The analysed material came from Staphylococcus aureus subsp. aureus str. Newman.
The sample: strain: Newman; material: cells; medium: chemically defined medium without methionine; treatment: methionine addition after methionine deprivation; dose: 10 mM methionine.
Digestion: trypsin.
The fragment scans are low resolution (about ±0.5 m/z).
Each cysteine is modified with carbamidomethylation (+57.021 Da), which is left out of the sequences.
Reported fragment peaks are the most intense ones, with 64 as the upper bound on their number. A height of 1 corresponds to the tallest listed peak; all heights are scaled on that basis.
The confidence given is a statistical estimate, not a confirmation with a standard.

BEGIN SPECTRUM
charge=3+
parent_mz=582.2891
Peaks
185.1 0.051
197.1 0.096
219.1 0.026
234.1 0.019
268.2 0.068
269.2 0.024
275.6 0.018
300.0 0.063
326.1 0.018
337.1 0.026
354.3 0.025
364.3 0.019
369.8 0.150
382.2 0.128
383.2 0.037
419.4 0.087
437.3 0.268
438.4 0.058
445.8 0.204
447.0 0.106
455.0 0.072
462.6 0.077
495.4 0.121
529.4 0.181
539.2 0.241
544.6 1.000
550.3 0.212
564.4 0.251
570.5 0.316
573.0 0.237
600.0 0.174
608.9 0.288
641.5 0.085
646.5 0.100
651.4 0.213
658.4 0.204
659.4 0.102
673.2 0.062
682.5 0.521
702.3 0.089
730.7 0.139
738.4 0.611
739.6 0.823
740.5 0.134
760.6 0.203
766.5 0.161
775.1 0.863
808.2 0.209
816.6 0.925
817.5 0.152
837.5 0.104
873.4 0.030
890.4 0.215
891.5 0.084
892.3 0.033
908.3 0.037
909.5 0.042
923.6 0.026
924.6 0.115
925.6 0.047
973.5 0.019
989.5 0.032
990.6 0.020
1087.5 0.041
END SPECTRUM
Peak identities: y4 (382.2); y5 +I (495.4); y6 +Y (658.4); b5 (702.3); b6 +N (816.6); b7 +G (873.4); b9 +IT (1087.5); b9²⁺ (544.6); b11²⁺ +YI (682.5); y4-H2O (364.3); y6-NH3 (641.5); y12-H2O²⁺ (651.4); b11-H2O²⁺ (673.2); b7²⁺ or y8²⁺ (437.3); y4 isotope (383.2); y6 isotope (659.4); b6 isotope (817.5)
ID: MMYEFNGITYIGIGK[Label:13C(6)15N(2)], probability 55%; another sequence or form, probability 45%
Precursor neutral mass: 1743.845 Da